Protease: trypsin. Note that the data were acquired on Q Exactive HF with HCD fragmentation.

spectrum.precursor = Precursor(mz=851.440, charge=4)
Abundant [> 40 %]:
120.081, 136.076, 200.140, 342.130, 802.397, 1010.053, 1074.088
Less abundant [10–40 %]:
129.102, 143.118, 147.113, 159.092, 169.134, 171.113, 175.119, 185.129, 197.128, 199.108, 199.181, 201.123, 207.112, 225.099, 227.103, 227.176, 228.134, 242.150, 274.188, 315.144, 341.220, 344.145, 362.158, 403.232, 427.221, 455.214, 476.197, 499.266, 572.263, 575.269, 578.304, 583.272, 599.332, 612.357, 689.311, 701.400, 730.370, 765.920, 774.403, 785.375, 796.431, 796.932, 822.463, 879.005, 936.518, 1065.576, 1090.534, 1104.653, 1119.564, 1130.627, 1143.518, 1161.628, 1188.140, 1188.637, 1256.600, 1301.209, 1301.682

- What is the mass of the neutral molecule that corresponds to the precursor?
  3401.731 Da [(m/z − 1.00728) × 4].

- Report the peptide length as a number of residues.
  29 residues long.

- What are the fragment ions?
  m/z 175.119: y1
m/z 274.188: y2
m/z 403.232: y3
m/z 701.400: y11(2+)
m/z 765.920: y12(2+)
m/z 822.463: y13(2+)
m/z 879.005: y14(2+)
m/z 936.518: y15(2+)
m/z 1010.053: y16(2+)
m/z 1074.088: y17(2+)
m/z 1130.627: y18(2+)
m/z 1188.140: y19(2+)
m/z 225.099: b2
m/z 362.158: b3
m/z 476.197: b4
m/z 575.269: b5
m/z 689.311: b7
m/z 802.397: b8
m/z 1143.518: b11
m/z 572.263: b11(2+)
m/z 1256.600: b12
m/z 1065.576: y17-17(2+)
m/z 344.145: b3-18
m/z 785.375: b8-17
m/z 774.403: a8
m/z 143.118: internal GL-28
m/z 171.113: internal GL
m/z 199.108: internal PE-28
m/z 199.181: internal LI-28
m/z 227.103: internal PE
m/z 227.176: internal LI
m/z 228.134: internal GGL
m/z 242.150: internal IQ
m/z 342.130: internal PED
m/z 455.214: internal LPED
m/z 583.272: internal PEDIQ
m/z 120.081: imm. F
m/z 1188.637: y19(2+)+i

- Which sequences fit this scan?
  SHHNVGGLPEDIQFDLIEPLRELFKDEVR
Confidence in the match: 0.99

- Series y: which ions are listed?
  y1, y2, y3, y11, y12, y13, y14, y15, y16, y17, y18 and y19.

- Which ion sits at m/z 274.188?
  Ion: y2. m/z: 274.188. Corresponds to the last 2 residues (VR), charge 1+.